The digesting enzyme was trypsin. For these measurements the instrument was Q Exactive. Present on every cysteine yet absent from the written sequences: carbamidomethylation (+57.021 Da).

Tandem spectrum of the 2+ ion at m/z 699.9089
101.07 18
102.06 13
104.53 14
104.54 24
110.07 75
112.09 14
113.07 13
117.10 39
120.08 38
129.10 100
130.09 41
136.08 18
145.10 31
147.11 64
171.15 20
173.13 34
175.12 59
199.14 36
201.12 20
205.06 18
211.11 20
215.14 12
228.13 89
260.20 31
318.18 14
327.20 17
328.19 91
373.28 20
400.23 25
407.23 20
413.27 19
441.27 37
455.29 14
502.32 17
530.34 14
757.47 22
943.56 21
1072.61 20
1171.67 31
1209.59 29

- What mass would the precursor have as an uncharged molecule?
  It comes to 1397.803 Da, via (m/z − 1.00728) × 2.

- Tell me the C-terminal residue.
  Lysine (K).

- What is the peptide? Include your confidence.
  1. VQVESVQVLNRK [very high]

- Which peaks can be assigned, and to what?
  129.10 (y1-18), 228.13 (b2), 147.11 (y1), 130.09 (y1-17), 1171.67 (y10), 400.23 (y3-17), 757.47 (y6), 943.56 (y8), 1072.61 (y9), 211.11 (b2-17), 101.07 (imm(Q)), 327.20 (b3), 112.09 (imm(R-17)), 530.34 (y4), 102.06 (imm(E))

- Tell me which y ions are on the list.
  y1, y4, y6, y8, y9 and y10.

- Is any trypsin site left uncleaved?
  The enzyme failed to cut after R11, giving a count of 1.

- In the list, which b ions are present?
  b2 and b3.